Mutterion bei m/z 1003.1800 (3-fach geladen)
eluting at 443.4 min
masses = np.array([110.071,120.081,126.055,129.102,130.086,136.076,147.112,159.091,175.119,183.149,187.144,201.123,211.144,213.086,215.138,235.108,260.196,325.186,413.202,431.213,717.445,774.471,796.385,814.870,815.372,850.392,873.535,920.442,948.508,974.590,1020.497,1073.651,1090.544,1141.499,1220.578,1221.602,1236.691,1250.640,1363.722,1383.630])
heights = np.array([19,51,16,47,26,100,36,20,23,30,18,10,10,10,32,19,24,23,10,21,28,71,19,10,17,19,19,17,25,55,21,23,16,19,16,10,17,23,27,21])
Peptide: YLYENLEESPVQYAAYVTVGGITSVIK picked at isotope +1 (confidence 75%) / YLYENLEESPVQ(deam)YAAYVTVGGITSVIK (confidence 10%)
Deamidation and a 13C precursor both add about 1 Da.
Protein: Saccharopine dehydrogenase-like oxidoreductase (SCCPDH, Q8NBX0)
Protein's organism: Homo sapiens
Measured neutral mass: 3006.518 Da (M+1 peak)
Interpreted peaks, assuming the first: 147.112 y1 +K, 260.196 y2 +I, 717.445 y7, 774.471 y8 +G, 873.535 y9 +V, 974.590 y10 +T, 1073.651 y11 +V, 796.385 b6, 1141.499 b9 +EES, 129.102 y1-H2O, 130.086 y1-NH3, 215.138 y4-NH3^2, 201.123 int VT, 235.108 int YA, 325.186 int PVQ, 413.202 int ESPV, 136.076 immonium Y

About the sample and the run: Taxon: Homo sapiens. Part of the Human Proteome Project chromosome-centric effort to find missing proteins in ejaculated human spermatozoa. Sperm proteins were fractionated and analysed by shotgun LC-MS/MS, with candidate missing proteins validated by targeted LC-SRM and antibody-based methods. Protein digestion was performed with trypsin. Ion dissociation was performed by HCD.